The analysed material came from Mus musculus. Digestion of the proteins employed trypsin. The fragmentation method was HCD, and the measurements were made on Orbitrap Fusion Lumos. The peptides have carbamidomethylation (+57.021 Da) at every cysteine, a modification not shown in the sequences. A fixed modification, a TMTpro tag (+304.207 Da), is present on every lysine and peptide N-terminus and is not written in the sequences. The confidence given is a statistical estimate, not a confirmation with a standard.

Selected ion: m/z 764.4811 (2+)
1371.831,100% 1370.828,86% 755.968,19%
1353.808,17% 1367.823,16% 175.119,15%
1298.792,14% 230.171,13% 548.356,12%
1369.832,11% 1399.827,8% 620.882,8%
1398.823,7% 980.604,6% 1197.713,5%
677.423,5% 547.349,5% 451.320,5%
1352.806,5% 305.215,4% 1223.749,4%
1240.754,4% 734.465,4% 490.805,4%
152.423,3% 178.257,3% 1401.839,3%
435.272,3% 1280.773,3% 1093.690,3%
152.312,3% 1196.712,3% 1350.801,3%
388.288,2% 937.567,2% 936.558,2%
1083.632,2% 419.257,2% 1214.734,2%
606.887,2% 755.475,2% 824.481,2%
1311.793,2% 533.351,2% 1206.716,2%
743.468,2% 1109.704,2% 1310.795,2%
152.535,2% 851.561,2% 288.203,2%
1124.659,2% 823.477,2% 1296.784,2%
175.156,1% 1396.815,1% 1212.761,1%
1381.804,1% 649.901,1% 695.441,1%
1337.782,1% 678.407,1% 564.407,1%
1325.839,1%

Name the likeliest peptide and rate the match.
NKEIFLR
ID confidence: 99%
Other candidates: none close

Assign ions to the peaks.
175.119 y1; 288.203 y2; 435.272 y3; 548.356 y4; 1109.704 y6; 419.257 b1; 851.561 b2; 980.604 b3; 1093.690 b4; 547.349 b4 2+; 1240.754 b5; 620.882 b5 2+; 677.423 b6 2+; 1212.761 a5; 755.475 precursor-H2O 2+; 755.968 precursor-NH3 2+; 305.215 cleaved tag